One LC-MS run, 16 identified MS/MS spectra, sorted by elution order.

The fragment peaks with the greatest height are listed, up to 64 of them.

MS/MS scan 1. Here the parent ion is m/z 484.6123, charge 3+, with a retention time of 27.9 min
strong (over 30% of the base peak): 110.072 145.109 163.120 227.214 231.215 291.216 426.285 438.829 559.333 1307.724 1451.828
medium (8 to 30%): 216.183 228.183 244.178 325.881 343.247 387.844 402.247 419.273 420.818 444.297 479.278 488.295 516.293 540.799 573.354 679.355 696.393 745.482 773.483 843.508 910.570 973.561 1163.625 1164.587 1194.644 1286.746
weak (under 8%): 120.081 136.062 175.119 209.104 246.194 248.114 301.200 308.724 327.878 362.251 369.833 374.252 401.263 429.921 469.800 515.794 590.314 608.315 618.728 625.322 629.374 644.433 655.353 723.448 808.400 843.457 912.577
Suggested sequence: (+144.10)-LNK(+144.10)EAEGMK(+144.10) [90%]
Source protein: Probable Fe(2+)-trafficking protein (NGO_2083, Q5F553)
Annotation: 1451.828: precursor | 291.216: y_1 | 145.109: whole tag | 479.278: y_3 | 773.483: b_4 | 745.482: a_4 | 679.355: y_5 | 1194.644: y_8 | 973.561: b_6 | 540.799: y_7++ | 644.433: b_3 | 590.314: y_4-H2O | 808.400: y_6 | 608.315: y_4 | 515.794: b_7++

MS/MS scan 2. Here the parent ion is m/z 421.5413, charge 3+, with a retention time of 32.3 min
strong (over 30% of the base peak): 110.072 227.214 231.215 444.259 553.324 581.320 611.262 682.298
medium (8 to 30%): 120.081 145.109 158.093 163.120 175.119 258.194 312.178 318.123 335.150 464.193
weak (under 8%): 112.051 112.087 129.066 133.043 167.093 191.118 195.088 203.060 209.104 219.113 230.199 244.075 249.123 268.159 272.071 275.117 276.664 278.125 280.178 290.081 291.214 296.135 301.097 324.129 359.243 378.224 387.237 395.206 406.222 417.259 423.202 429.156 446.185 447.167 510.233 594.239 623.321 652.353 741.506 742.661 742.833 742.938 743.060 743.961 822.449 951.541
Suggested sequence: (+144.10)-IEGHAFEC(+57.02)R [99%]
Annotation: 553.324: a_4 | 110.072: Imm-H | 682.298: y_5 | 611.262: y_4 | 444.259: b_3 | 581.320: b_4 | 335.150: y_2 | 175.119: y_1 | 145.109: whole tag | 120.081: Imm-F | 464.193: y_3 | 318.123: y_2-NH3 | 158.093: y_1-NH3 | 258.194: b_1 | 167.093: internal GH-CO | 387.237: b_2 | 191.118: internal AF-CO | 230.199: a_1 | 133.043: Imm-C(cam) | 652.353: b_5 | 272.071: internal EC(+57.02)-H2O | 446.185: y_3-H2O | 219.113: internal AF | 594.239: y_4-NH3 | 447.167: y_3-NH3 | 112.087: Imm-R-NH3 | 195.088: internal GH | 290.081: internal EC(+57.02) | 324.129: internal EGH | 209.104: internal HA | 359.243: a_2

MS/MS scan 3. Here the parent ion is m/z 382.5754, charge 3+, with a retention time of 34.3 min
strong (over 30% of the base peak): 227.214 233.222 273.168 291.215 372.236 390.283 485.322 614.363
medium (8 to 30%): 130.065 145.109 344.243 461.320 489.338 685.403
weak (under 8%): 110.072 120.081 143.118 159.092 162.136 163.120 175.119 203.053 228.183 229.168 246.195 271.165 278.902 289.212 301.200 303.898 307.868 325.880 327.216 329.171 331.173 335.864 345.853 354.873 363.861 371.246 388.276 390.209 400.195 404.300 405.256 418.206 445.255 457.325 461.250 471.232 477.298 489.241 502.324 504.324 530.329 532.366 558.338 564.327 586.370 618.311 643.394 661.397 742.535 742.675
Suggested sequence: (+144.10)-QVIEAAVK(+144.10) [99%]
Source protein: 2-isopropylmalate synthase (leuA, Q5F8D4)
Annotation: 291.215: y_1 | 372.236: b_2 | 273.168: b_1 | 390.283: y_2 | 614.363: b_4 | 485.322: b_3 | 145.109: whole tag | 461.320: y_3 | 685.403: b_5 | 344.243: a_2 | 457.325: a_3 | 586.370: a_4 | 643.394: y_5-H2O | 661.397: y_5

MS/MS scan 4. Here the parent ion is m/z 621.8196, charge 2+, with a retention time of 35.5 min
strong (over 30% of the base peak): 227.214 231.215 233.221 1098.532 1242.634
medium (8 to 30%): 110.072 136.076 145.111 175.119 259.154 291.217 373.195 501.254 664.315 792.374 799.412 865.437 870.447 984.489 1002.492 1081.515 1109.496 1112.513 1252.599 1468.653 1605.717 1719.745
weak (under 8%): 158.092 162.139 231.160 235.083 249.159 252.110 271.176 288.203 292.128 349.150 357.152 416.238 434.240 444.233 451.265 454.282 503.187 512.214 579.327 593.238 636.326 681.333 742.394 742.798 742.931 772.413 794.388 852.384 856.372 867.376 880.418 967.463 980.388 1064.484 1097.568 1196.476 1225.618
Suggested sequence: (+144.10)-NNAGYQYIR [99%]
Source protein: Outer-membrane lipoprotein carrier protein (lolA, Q5FA29)
Annotation: 1242.634: precursor | 984.489: y_8 | 799.412: y_6 | 175.119: y_1 | 136.076: Imm-Y | 501.254: b_4 | 870.447: y_7 | 145.111: whole tag | 792.374: b_6 | 259.154: b_1 | 373.195: b_2 | 664.315: b_5 | 292.128: internal AGY | 636.326: a_5 | 444.233: b_3 | 231.160: a_1 | 967.463: y_8-NH3 | 271.176: y_2-NH3 | 451.265: y_3 | 158.092: y_1-NH3 | 349.150: internal GYQ | 288.203: y_2 | 416.238: a_3 | 742.394: y_5 | 579.327: y_4 | 434.240: y_3-NH3 | 512.214: internal GYQY

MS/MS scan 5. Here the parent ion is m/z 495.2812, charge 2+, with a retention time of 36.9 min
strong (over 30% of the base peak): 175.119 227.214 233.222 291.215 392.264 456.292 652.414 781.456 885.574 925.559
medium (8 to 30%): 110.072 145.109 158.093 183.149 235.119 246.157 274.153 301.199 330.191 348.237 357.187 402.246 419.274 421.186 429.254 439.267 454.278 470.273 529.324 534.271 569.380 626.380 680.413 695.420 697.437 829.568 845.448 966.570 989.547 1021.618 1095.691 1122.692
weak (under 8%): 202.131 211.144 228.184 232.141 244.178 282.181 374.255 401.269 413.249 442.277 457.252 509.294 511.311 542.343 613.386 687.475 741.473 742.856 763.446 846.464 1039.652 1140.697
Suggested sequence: (+144.10)-EM(+15.99)LPLAR [90%]
Source protein: Thiol:disulfide interchange protein (dsbA_2, A0A1D3FV29)
Annotation: 652.414: y_6-CH4SO | 175.119: y_1 | 456.292: y_4 | 145.109: whole tag | 470.273: b_3-CH4SO | 246.157: y_2 | 439.267: y_4-NH3 | 569.380: y_5 | 274.153: b_1 | 357.187: b_2-CH4SO | 534.271: b_3 | 158.093: y_1-NH3 | 421.186: b_2 | 680.413: b_5-CH4SO
Further peaks fit a co-eluting peptide: (+144.10)-GQVLAK(+144.10)PGTITPHTK(+144.10) (4+, m/z 495.81): 291.215: y_1 | 330.191: b_2 | 392.264: y_2 | 529.324: y_3 | 542.343: b_4 | 885.574: b_6 | 1039.652: b_8 | 1140.697: b_9

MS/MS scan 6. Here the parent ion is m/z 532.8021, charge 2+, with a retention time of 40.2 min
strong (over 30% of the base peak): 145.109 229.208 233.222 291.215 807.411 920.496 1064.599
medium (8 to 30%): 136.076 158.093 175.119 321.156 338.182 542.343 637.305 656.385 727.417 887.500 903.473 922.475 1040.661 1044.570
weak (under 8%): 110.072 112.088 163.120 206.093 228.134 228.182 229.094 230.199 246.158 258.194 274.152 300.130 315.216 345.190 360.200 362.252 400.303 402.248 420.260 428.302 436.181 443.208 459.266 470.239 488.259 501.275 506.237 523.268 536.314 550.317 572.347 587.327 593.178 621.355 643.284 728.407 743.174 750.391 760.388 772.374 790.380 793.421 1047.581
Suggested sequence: (+144.10)-IGLNNAYR [99%]
Annotation: 807.411: y_7 | 1064.599: precursor | 145.109: whole tag | 175.119: y_1 | 338.182: y_2 | 656.385: b_5 | 136.076: Imm-Y | 727.417: b_6 | 542.343: b_4 | 158.093: y_1-NH3 | 321.156: y_2-NH3 | 637.305: y_5 | 230.199: a_1 | 400.303: a_3 | 300.130: internal NNA | 506.237: y_4-NH3 | 428.302: b_3 | 258.194: b_1 | 790.380: y_7-NH3 | 750.391: y_6 | 523.268: y_4 | 112.088: Imm-R-NH3 | 315.216: b_2

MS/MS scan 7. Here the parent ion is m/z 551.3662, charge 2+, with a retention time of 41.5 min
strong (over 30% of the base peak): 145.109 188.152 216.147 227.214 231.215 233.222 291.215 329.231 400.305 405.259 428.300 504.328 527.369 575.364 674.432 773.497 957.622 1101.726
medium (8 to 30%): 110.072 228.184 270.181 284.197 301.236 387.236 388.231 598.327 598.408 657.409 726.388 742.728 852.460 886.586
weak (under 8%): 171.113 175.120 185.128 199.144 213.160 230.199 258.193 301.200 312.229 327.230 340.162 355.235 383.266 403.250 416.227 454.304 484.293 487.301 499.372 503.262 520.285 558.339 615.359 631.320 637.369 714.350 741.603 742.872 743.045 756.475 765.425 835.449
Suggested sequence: (+144.10)-ALVVAVNK(+144.10) [99%]
Source protein: GTPase Der (der, O87407)
Annotation: 329.231: b_2 | 575.364: y_4 | 405.259: y_2 | 428.300: b_3 | 674.432: y_5 | 1101.726: precursor | 216.147: b_1 | 291.215: y_1 | 504.328: y_3 | 145.109: whole tag | 527.369: b_4 | 188.152: a_1 | 773.497: y_6 | 400.305: a_3 | 388.231: y_2-NH3 | 886.586: y_7 | 598.408: b_5 | 301.236: a_2 | 657.409: y_5-NH3 | 270.181: internal VVA | 213.160: internal LV | 383.266: internal LVVA | 558.339: y_4-NH3 | 171.113: internal VA | 199.144: internal VV | 312.229: internal LVV | 756.475: y_6-NH3 | 487.301: y_3-NH3 | 499.372: a_4

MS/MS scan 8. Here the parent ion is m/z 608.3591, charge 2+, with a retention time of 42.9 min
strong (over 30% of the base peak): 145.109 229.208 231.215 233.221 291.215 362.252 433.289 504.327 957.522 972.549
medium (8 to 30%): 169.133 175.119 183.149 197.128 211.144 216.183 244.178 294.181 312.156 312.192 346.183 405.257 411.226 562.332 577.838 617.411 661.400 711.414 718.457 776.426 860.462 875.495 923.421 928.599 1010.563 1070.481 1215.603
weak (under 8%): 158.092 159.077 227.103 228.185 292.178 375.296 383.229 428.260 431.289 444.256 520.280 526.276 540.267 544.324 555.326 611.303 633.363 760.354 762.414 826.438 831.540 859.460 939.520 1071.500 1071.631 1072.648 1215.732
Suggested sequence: (+144.10)-VPVDVEAAK(+144.10) [90%]
Source protein: Cysteine desulfurase IscS (iscS, Q5F8X4)
Annotation: 972.549: y_8 | 145.109: whole tag | 291.215: y_1 | 433.289: y_3 | 362.252: y_2 | 661.400: y_5 | 776.426: y_6 | 312.156: internal PVD | 562.332: y_4 | 216.183: a_1 | 244.178: b_1 | 411.226: internal PVDV | 875.495: y_7 | 544.324: y_4-H2O | 555.326: b_4 | 540.267: internal PVDVE | 611.303: internal PVDVEA

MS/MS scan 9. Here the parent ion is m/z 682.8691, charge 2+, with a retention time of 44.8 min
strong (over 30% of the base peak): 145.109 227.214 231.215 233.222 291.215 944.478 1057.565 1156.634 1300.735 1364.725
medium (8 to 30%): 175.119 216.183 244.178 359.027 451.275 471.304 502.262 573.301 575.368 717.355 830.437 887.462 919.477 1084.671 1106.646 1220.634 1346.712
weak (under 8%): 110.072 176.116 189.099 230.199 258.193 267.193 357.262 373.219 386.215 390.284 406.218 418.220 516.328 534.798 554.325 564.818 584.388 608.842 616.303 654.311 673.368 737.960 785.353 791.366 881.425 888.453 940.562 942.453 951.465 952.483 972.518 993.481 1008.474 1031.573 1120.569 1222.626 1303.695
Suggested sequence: (+144.10)-VLGGLTTEQM(+15.99)R [90%]
Annotation: 1057.565: y_10-CH4SO | 1364.725: precursor | 944.478: y_9-CH4SO | 145.109: whole tag | 216.183: a_1 | 244.178: b_1 | 175.119: y_1 | 717.355: y_6-CH4SO | 471.304: b_4 | 887.462: y_8-CH4SO | 830.437: y_7-CH4SO | 584.388: b_5 | 951.465: y_8 | 386.215: y_3-CH4SO | 357.262: b_2 | 1008.474: y_9 | 616.303: y_5-CH4SO

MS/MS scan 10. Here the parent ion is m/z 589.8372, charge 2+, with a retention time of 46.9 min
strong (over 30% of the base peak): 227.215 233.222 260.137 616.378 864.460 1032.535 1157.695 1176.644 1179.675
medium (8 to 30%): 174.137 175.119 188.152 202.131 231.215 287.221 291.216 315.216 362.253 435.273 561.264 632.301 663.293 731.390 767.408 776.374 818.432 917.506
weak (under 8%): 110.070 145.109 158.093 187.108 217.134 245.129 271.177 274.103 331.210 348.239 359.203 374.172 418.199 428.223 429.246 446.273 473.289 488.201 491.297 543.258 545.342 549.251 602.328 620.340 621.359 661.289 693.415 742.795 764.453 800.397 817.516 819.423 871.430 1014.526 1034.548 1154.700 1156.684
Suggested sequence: (+144.10)-GIPFEEAK(+144.10) [99%]
Source protein: Acyl-[acyl-carrier-protein]--UDP-N-acetylglucosamine O-acyltransferase (lpxA, Q5F5W3)
Annotation: 864.460: y_6 | 202.131: b_1 | 291.216: y_1 | 362.253: y_2 | 287.221: a_2 | 767.408: y_5 | 315.216: b_2 | 174.137: a_1 | 491.297: y_3 | 145.109: whole tag | 620.340: y_4 | 602.328: y_4-H2O | 473.289: y_3-H2O
Further peaks fit a co-eluting peptide: (+144.10)-DVSDAVSAIR (2+, m/z 588.82): 175.119: y_1 | 359.203: b_2 | 446.273: y_4 | 545.342: y_5 | 561.264: b_4 | 616.378: y_6 | 632.301: b_5 | 917.506: y_9

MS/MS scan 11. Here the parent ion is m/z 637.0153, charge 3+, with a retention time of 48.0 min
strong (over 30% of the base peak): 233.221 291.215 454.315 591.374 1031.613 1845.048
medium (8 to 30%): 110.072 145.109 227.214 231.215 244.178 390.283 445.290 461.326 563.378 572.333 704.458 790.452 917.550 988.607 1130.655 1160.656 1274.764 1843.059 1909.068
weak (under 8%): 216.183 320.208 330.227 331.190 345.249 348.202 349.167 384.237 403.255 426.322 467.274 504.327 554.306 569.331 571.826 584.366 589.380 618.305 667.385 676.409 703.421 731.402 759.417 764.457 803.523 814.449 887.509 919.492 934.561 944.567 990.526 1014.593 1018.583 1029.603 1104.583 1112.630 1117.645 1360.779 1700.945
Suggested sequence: (+144.10)-GM(+15.99)VTSIEPGLYRPGK(+144.10) [90%]
Annotation: 1031.613: y_8 | 291.215: y_1 | 445.290: y_3 | 1160.656: y_9 | 145.109: whole tag | 1360.779: y_11 | 814.449: b_7-CH4SO | 934.561: y_7 | 1014.593: y_8-NH3 | 349.167: b_2 | 618.305: b_5-H2O | 330.227: y_2-H2O | 384.237: b_3-CH4SO | 764.457: y_5 | 584.366: y_4-NH3 | 571.826: y_9-H2O++
Further peaks fit a co-eluting peptide: (+144.10)-VPLHIVNAENSQAVK(+144.10) (3+, m/z 636.37): 390.283: y_2 | 454.315: b_3 | 589.380: y_4 | 591.374: b_4 | 676.409: y_5 | 704.458: b_5 | 790.452: y_6 | 803.523: b_6 | 988.607: b_8 | 1104.583: y_9 | 1117.645: b_9

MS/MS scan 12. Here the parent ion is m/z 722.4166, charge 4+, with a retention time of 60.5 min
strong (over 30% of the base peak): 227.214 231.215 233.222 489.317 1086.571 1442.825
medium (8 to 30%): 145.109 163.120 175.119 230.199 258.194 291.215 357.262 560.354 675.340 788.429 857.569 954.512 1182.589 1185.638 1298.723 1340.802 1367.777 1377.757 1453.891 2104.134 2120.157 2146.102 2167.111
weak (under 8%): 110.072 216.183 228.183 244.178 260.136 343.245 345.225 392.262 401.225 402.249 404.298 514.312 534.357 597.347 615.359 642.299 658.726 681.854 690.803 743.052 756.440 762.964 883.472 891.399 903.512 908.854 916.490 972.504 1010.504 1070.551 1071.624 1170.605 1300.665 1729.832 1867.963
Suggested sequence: (+144.10)-VVLEK(+144.10)PLGTDLASSK(+144.10)QINTDVAR [90%]
Source protein: Glucose-6-phosphate dehydrogenase (zwf_2, A0A378VWZ3)
Annotation: 1340.802: b_10 | 145.109: whole tag | 675.340: y_6 | 857.569: b_5 | 1453.891: b_11 | 788.429: y_7 | 175.119: y_1 | 345.225: y_3 | 916.490: y_8 | 244.178: b_1 | 343.245: b_2 | 216.183: a_1 | 762.964: b_12++ | 534.357: b_7++

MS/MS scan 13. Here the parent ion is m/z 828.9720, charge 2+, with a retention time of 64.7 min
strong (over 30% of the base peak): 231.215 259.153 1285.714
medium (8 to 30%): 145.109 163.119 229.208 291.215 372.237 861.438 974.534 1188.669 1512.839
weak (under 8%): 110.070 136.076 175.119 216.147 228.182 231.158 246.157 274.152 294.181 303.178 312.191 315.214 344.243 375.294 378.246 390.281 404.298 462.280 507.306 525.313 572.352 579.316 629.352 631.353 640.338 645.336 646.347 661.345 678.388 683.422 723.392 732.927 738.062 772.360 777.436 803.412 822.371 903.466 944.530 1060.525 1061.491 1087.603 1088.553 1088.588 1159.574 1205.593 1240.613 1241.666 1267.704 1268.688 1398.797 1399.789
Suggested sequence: (+144.10)-NIPTLITEQQISR [99%]
Annotation: 1285.714: y_11 | 259.153: b_1 | 145.109: whole tag | 861.438: y_7 | 974.534: y_8 | 372.237: b_2 | 1188.669: y_10 | 631.353: y_5 | 344.243: a_2 | 175.119: y_1 | 1399.789: y_12 13C | 231.158: a_1 | 1398.797: y_12 | 1087.603: y_9 | 1267.704: y_11-H2O | 312.191: internal IPT | 294.181: internal IPT-H2O | 683.422: b_5 | 1268.688: y_11-NH3

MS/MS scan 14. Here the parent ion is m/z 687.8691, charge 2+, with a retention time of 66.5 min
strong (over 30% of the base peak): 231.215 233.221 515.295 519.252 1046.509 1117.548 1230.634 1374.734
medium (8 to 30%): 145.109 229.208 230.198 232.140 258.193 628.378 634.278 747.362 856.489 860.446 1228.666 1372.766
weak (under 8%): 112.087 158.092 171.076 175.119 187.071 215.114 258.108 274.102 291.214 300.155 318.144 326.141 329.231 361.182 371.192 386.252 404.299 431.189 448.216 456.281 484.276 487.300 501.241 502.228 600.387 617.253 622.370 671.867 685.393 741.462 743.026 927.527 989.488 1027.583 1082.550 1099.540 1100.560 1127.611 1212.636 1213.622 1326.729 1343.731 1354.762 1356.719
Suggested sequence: (+144.10)-LAGELIDASEGR [99%]
Source protein: Small ribosomal subunit protein uS7 (rpsG, Q5F5S2)
Annotation: 1374.734: precursor | 1117.548: y_11 | 519.252: y_5 | 515.295: b_4 | 1046.509: y_10 | 860.446: y_8 | 145.109: whole tag | 628.378: b_5 | 232.140: y_2 | 634.278: y_6 | 747.362: y_7 | 258.193: b_1 | 856.489: b_7 | 230.198: a_1 | 175.119: y_1 | 386.252: b_3 | 487.300: a_4 | 989.488: y_9 | 158.092: y_1-NH3 | 371.192: internal AGEL | 741.462: b_6 | 300.155: internal GEL | 258.108: internal AGE | 215.114: y_2-NH3 | 329.231: b_2 | 187.071: internal GE | 501.241: y_5-H2O | 448.216: y_4 | 617.253: y_6-NH3 | 600.387: a_5 | 1099.540: y_11-H2O | 431.189: y_4-NH3 | 502.228: y_5-NH3 | 112.087: Imm-R-NH3 | 927.527: b_8 | 361.182: y_3 | 274.102: internal DAS

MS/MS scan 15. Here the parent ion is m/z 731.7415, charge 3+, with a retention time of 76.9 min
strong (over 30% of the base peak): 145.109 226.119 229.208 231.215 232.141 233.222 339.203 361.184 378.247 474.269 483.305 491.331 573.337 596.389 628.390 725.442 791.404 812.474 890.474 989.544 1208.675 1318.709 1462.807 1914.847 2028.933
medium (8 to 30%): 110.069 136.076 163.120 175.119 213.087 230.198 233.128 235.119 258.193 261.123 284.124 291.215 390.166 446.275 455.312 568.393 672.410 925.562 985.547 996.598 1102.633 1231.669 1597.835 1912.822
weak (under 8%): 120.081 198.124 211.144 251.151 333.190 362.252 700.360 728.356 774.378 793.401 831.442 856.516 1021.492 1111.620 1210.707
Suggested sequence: (+144.10)-LPQLPYEPDALSPHLSK(+144.10) [99%]
Annotation: 725.442: y_5 | 1208.675: y_10 | 596.389: b_4 | 378.247: y_2 | 483.305: b_3 | 491.331: y_3 | 628.390: y_4 | 145.109: whole tag | 812.474: y_6 | 339.203: internal PQL | 291.215: y_1 | 390.166: internal PYE | 1597.835: y_13 | 258.193: b_1 | 284.124: internal PDA | 985.547: b_7 | 996.598: y_8 | 110.069: Imm-H | 568.393: a_4 | 230.198: a_1 | 925.562: y_7 | 455.312: a_3 | 136.076: Imm-Y | 1111.620: y_9

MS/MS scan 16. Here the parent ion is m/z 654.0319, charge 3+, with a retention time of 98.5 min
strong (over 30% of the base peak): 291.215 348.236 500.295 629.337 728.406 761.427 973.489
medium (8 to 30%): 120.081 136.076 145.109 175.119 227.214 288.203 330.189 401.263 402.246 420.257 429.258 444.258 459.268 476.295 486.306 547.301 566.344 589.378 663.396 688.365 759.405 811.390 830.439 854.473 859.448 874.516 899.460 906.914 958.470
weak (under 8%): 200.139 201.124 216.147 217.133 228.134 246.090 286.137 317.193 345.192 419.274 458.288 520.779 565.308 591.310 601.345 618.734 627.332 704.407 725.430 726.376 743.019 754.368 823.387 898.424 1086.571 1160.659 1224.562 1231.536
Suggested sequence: (+144.10)-ANVAEVMNIIGDIQGK(+144.10) [99%]
Source protein: Ribose-phosphate pyrophosphokinase (prs, A0A378W0L0)
Annotation: 629.337: b_5 | 728.406: b_6 | 761.427: y_6 | 348.236: y_2 | 973.489: b_8 | 291.215: y_1 | 500.295: b_4 | 429.258: b_3 | 874.516: y_7 | 589.378: y_4 | 859.448: b_7 | 459.268: y_3-NH3 | 476.295: y_3 | 401.263: a_3 | 145.109: whole tag | 330.189: b_2 | 704.407: y_5 | 200.139: internal NI-CO | 601.345: a_5 | 246.090: internal MN | 216.147: b_1 | 458.288: y_3-H2O | 286.137: internal IGD | 1086.571: b_9 | 228.134: internal NI

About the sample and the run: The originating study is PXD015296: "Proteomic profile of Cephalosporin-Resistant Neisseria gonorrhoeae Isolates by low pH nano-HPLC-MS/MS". The sample material stems from Neisseria gonorrhoeae. The study compares the whole-cell proteomes of three extended-spectrum cephalosporin-resistant Neisseria gonorrhoeae clinical isolates with the susceptible reference strain ATCC 49226 to explore resistance mechanisms. All four strains were labelled with iTRAQ 4plex, mixed, and fractionated by high-pH reversed-phase chromatography before low-pH nano-LC-MS/MS. The sample: material: cells; medium: GC agar; time: 20 h growth; extract: whole-cell lysate, tryptic peptides; itraq channels: reference strain ATCC 49226 (114) and three cephalosporin-resistant clinical isolates (115, 116, 117). The protein sample was treated with trypsin for digestion. Instrument = Q Exactive.